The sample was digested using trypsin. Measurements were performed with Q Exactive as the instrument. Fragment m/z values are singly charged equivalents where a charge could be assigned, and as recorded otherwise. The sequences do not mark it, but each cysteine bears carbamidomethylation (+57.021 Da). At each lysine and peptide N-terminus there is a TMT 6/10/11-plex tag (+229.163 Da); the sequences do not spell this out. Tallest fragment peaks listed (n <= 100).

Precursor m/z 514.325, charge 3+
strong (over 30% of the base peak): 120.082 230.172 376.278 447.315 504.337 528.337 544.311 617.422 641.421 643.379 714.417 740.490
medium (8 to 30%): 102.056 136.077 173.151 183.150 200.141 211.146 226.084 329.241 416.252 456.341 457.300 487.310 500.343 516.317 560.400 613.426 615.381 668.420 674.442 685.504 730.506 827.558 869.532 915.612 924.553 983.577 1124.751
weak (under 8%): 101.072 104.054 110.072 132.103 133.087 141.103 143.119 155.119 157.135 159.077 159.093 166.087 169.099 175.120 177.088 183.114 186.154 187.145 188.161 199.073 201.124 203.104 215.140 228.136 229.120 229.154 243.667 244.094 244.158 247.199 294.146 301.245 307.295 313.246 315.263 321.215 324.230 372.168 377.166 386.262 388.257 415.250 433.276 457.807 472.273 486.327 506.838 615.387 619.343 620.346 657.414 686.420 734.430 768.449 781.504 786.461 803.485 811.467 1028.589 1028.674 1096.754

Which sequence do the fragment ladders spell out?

The precursor is at m/z 514.325, its charge is 3+, and its neutral mass is 1539.953 Da.

The y ladder begins at 19.018 (water plus a proton) and is read from the C-terminus:
y1 376.278: +357.260 = K(+229.16)
y2 504.337: +128.059 = Q
y3 617.422: +113.085 = L/I
y4 730.506: +113.084 = L/I
y5 827.558: +97.052 = P
Gap between the last y ion and the whole peptide (MH+): 713.40 = an unresolved gap

b series | from N-terminus | start H+ (1.007):
b1 416.252: +415.245 = W with the terminal +229.16
b2 544.311: +128.059 = Q
b3 643.379: +99.068 = V
b4 714.417: +71.038 = A
b5 811.467: +97.050 = P
b6 924.553: +113.086 = L/I
Gap between the last b ion and the whole peptide (MH+, less water): 598.40 = an unresolved gap

matched_peptide = WQVAPLLQK; calculated_mass = 1539.954 Da. Telling L from I takes more than these masses.

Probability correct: 99%
Ions assigned: 376.278 = y1, 544.311 = b2, 230.172 = cleaved tag, 714.417 = b4, 643.379 = b3, 504.337 = y2, 617.422 = y3, 516.317 = a2, 416.252 = b1, 487.310 = y2-NH3, 827.558 = y5, 615.381 = a3, 730.506 = y4, 924.553 = b6, 101.072 = imm(Q), 686.420 = a4, 486.327 = y2-H2O, 159.093 = imm(W), 811.467 = b5, 388.257 = a1, 244.158 = y2-NH3++, 324.230 = internal-PLL